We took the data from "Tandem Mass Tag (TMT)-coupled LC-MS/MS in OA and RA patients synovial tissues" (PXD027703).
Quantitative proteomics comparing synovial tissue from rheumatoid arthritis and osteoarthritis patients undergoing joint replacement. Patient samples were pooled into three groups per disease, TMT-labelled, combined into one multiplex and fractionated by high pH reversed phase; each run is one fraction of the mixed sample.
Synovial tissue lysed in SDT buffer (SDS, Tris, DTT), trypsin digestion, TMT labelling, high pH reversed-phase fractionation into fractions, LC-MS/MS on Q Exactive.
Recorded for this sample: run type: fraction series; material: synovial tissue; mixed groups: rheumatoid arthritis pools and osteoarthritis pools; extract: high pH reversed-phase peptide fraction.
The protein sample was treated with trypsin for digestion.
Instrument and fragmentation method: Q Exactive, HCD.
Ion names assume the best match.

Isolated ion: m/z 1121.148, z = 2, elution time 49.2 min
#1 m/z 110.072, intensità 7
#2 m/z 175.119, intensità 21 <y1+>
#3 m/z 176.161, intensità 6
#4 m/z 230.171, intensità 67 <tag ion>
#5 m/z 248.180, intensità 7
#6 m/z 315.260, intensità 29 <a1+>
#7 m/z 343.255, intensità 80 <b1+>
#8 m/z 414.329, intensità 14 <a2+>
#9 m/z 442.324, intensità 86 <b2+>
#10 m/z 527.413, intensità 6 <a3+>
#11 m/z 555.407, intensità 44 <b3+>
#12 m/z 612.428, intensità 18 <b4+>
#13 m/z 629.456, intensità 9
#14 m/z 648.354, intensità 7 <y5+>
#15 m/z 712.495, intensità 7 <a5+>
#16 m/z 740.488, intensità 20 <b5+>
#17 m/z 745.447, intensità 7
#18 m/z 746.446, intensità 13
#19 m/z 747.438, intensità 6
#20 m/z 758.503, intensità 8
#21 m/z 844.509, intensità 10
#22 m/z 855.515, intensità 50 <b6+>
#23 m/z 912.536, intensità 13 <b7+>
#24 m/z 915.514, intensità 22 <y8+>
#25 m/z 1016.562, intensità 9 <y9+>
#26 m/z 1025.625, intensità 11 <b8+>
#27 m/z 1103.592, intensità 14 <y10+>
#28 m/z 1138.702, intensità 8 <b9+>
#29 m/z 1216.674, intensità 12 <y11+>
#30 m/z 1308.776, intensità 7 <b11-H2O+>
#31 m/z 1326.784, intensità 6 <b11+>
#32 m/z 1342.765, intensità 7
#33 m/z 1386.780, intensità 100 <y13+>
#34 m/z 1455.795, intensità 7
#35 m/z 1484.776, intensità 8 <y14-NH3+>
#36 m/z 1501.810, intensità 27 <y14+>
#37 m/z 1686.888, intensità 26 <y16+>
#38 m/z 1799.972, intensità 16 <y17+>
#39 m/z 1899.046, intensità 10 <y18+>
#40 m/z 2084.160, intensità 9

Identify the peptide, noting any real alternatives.
(tmt)-LVIGQN(deam)GILSTPAVSC(cam)IIR (confidence 99%)

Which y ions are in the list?
y1, y5, y8, y9, y10, y11, y13, y14, y16, y17 and y18.